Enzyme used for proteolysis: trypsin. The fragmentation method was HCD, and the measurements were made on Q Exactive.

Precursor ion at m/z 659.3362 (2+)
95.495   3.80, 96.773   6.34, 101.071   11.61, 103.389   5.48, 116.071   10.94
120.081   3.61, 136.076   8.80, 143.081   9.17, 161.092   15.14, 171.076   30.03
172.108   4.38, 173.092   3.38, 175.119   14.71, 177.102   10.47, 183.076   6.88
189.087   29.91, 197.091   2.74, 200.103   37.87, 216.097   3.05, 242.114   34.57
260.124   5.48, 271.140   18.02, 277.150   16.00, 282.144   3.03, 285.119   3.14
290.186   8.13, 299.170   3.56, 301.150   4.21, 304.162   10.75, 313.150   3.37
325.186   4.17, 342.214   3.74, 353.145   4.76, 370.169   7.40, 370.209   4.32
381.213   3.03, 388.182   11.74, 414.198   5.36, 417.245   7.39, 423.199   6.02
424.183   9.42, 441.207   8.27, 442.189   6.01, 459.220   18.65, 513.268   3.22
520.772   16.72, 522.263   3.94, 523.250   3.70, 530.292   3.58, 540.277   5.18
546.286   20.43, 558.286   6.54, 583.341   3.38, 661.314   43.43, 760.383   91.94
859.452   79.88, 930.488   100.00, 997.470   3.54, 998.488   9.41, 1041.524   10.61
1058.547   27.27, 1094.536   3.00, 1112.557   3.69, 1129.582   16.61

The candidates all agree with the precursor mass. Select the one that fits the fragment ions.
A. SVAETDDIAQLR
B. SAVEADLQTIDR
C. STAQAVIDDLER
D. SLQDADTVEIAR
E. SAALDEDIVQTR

C fits best.

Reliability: 0.99
Peaks accounted for: 175.12 = y1, 304.16 = y2, 417.25 = y3, 760.38 = y6, 859.45 = y7, 930.49 = y8, 1058.55 = y9, 1129.58 = y10, 189.09 = b2, 260.12 = b3, 388.18 = b4, 459.22 = b5, 558.29 = b6, 1041.52 = y9-17, 520.77 = y9-18^2, 1112.56 = y10-17, 171.08 = b2-18, 242.11 = b3-18, 370.17 = b4-18, 441.21 = b5-18, 442.19 = b5-17, 540.28 = b6-18, 161.09 = a2, 530.29 = a6, 172.11 = internal AQ-28, 173.09 = internal TA, 200.10 = internal AQ, 271.14 = internal AQA, 299.17 = internal QAV, 301.15 = internal TAQ, 370.21 = internal AQAV, 101.07 = immonium Q